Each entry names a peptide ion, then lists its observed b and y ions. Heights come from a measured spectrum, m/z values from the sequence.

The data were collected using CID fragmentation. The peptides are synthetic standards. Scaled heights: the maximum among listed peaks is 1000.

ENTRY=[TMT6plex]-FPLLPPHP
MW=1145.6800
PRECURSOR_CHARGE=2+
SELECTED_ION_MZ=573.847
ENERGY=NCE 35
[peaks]
253.130=40 = y(2) | 350.182=50 = y(3) |
377.239=90 = b(1) | 447.235=290 = y(4) |
474.291=10 = b(2) | 516.316=1000 = b(7)++ |
587.375=60 = b(3) | 673.403=20 = y(6) |
700.460=850 = b(4) | 770.456=50 = y(7) |
797.512=50 = b(5) | 1031.624=20 = b(7)

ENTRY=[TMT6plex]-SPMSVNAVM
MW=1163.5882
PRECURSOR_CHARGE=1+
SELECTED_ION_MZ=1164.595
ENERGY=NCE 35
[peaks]
545.295=60 = b(3) | 632.328=150 = b(4) |
731.396=200 = b(5) | 845.439=270 = b(6) |
848.400=130 = y(8) | 916.476=660 = b(7) |
1015.544=1000 = b(8)

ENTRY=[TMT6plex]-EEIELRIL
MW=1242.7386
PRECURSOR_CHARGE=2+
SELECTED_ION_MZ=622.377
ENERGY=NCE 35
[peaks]
245.186=20 = y(2) | 359.213=90 = b(1) |
401.287=60 = y(3) | 488.255=200 = b(2) |
500.287=810 = b(6)++ | 514.371=960 = y(4) |
556.829=190 = b(7)++ | 601.339=150 = b(3) |
643.414=40 = y(5) | 730.382=1000 = b(4) |
756.498=140 = y(6) | 843.466=100 = b(5) |
885.540=90 = y(7)

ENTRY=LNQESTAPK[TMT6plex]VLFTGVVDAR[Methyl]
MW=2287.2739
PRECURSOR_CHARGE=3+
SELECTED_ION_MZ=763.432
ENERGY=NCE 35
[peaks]
260.172=90 = y(2) | 315.682=10 = y(6)++ |
356.193=40 = b(3) | 375.199=30 = y(3) |
474.267=90 = y(4) | 485.235=90 = b(4) |
496.282=20 = y(9)++ | 545.816=20 = y(10)++ |
572.267=30 = b(5) | 573.336=100 = y(5) |
599.835=60 = b(9)++ | 630.357=290 = y(6) |
649.369=150 = b(10)++ | 673.315=60 = b(6) |
705.911=240 = b(11)++ | 724.445=80 = y(11)++ |
731.405=980 = y(7) | 744.352=640 = b(7) |
772.972=1000 = y(12)++ | 779.446=110 = b(12)++ |
808.490=350 = y(13)++ | 829.969=140 = b(13)++ |
841.405=20 = b(8) | 858.480=180 = b(14)++ |
878.473=380 = y(8) | 902.530=420 = y(15)++ |
908.014=140 = b(15)++ | 957.549=110 = b(16)++ |
967.051=320 = y(16)++ | 991.557=190 = y(9) |
1015.062=60 = b(17)++ | 1031.081=120 = y(17)++ |
1050.581=70 = b(18)++ | 1090.625=50 = y(10) |
1297.731=20 = b(10)

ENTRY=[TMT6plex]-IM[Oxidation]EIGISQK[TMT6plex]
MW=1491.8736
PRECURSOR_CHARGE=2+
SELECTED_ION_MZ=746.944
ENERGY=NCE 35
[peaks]
343.254=667 = b(1) | 376.276=333 = y(1) |
591.366=1000 = y(3) | 619.332=667 = b(3) |
732.416=333 = b(4) | 761.472=1000 = y(5) |
874.556=667 = y(6)

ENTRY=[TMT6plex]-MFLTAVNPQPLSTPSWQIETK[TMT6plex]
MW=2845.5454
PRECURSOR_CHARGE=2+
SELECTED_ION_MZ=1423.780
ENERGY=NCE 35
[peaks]
477.323=60 = y(2) | 508.279=160 = b(2) |
606.366=70 = y(3) | 621.363=230 = b(3) |
703.380=20 = y(10)++ | 719.450=80 = y(4) |
722.411=340 = b(4) | 793.448=540 = b(5) |
808.448=20 = y(12)++ | 847.509=70 = y(5) |
872.478=20 = y(13)++ | 892.516=750 = b(6) |
978.025=10 = y(15)++ | 1006.559=1000 = b(7) |
1033.588=50 = y(6) | 1103.612=60 = b(8) |
1120.620=80 = y(7) | 1217.673=790 = y(8) |
1231.671=290 = b(9) | 1243.678=10 = y(20)++ |
1318.720=200 = y(9) | 1328.723=20 = b(10) |
1405.752=120 = y(10) | 1441.807=40 = b(11) |
1518.837=30 = y(11) | 1528.839=50 = b(12) |
1615.889=780 = y(12) | 1629.887=80 = b(13) |
1726.940=60 = b(14) | 1743.948=40 = y(13) |
1813.972=10 = b(15) | 1841.001=820 = y(14) |
1955.044=370 = y(15)

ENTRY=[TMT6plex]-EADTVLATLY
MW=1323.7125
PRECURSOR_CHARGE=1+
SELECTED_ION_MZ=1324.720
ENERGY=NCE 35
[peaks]
430.250=32 = b(2) | 545.277=323 = b(3) |
646.325=194 = b(4) | 745.393=473 = b(5) |
858.477=709 = b(6) | 929.514=1000 = b(7) |
1030.562=667 = b(8) | 1143.646=365 = b(9)

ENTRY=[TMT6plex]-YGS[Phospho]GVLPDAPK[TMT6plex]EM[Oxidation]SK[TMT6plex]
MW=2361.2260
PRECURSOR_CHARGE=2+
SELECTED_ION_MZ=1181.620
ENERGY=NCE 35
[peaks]
376.276=100 = y(1) | 393.234=20 = b(1) |
450.255=40 = b(2) | 463.308=20 = y(2) |
610.343=50 = y(3) | 617.253=20 = b(3) |
632.870=30 = y(7)++ | 674.275=30 = b(4) |
690.384=30 = y(8)++ | 738.910=40 = y(9)++ |
739.386=20 = y(4) | 773.343=200 = b(5) |
795.452=20 = y(10)++ | 812.431=20 = b(11)++ |
844.987=50 = y(11)++ | 873.497=30 = y(12)++ |
876.952=10 = b(12)++ | 886.427=410 = b(6) |
950.470=30 = b(13)++ | 983.480=50 = b(7) |
985.507=40 = y(14)++ | 993.986=180 = b(14)++ |
1096.644=150 = y(5) | 1098.507=680 = b(8) |
1169.544=110 = b(9) | 1193.696=130 = y(6) |
1264.734=1000 = y(7) | 1266.597=70 = b(10) |
1379.760=40 = y(8) | 1476.813=490 = y(9) |
1589.897=150 = y(10) | 1688.966=20 = y(11) |
1745.987=170 = y(12)

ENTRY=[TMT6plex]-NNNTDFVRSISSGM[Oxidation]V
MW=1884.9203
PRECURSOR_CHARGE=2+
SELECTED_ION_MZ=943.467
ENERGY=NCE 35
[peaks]
344.213=31 = b(1) | 458.256=41 = b(2) |
496.207=10 = y(5) | 572.299=52 = b(3) |
595.809=72 = b(8)++ | 639.325=62 = b(9)++ |
657.822=31 = y(12)++ | 673.347=72 = b(4) |
696.323=103 = y(7) | 714.843=21 = y(13)++ |
739.383=124 = b(11)++ | 771.865=52 = y(14)++ |
782.899=93 = b(12)++ | 788.374=1000 = b(5) |
811.410=206 = b(13)++ | 852.424=196 = y(8) |
884.928=206 = b(14)++ | 935.442=52 = b(6) |
951.493=10 = y(9) | 1034.510=577 = b(7) |
1098.561=454 = y(10) | 1190.612=31 = b(8) |
1213.588=31 = y(11) | 1277.644=10 = b(9) |
1314.636=31 = y(12) | 1390.728=41 = b(10) |
1428.679=21 = y(13) | 1477.760=10 = b(11) |
1542.722=31 = y(14)

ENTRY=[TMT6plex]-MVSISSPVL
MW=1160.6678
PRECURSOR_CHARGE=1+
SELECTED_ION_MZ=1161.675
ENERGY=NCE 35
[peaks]
361.211=70 = b(1) | 460.279=190 = b(2) |
547.311=290 = b(3) | 660.395=410 = b(4) |
747.427=580 = b(5) | 801.472=10 = y(8) |
834.459=1000 = b(6) | 931.512=30 = b(7) |
1030.580=780 = b(8)

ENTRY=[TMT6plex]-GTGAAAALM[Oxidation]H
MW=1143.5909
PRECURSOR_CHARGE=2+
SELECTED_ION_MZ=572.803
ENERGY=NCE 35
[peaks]
303.112=150 = y(2) | 379.187=10 = y(8)++ |
388.239=10 = b(2) | 416.196=110 = y(3) |
445.261=20 = b(3) | 487.233=90 = y(4) |
516.298=80 = b(4) | 558.270=80 = y(5) |
587.335=160 = b(5) | 629.308=40 = y(6) |
658.372=360 = b(6) | 729.409=830 = b(7) |
757.366=30 = y(8) | 842.493=1000 = b(8) |
989.529=960 = b(9)

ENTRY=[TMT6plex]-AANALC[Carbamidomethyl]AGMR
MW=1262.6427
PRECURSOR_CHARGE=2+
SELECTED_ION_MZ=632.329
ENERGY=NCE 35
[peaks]
301.207=500 = b(1) | 306.159=30 = y(2) |
363.181=60 = y(3) | 372.244=400 = b(2) |
389.689=20 = y(7)++ | 434.218=370 = y(4) |
446.710=30 = y(8)++ | 486.287=590 = b(3) |
557.324=1000 = b(4) | 594.249=290 = y(5) |
670.409=850 = b(5) | 707.333=350 = y(6) |
778.370=430 = y(7) | 830.439=520 = b(6) |
892.413=660 = y(8) | 901.476=460 = b(7) |
958.498=730 = b(8) | 963.450=830 = y(9) |
1089.538=740 = b(9)

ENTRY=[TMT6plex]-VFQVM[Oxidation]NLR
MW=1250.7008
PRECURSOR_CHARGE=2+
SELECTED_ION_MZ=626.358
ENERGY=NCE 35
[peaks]
288.203=90 = y(2) | 329.239=820 = b(1) |
402.246=90 = y(3) | 462.242=40 = y(7)++ |
476.307=620 = b(2) | 549.281=260 = y(4) |
604.366=640 = b(3) | 648.350=160 = y(5) |
703.434=510 = b(4) | 776.408=270 = y(6) |
850.469=280 = b(5) | 923.477=1000 = y(7) |
964.512=240 = b(6) | 1077.596=250 = b(7)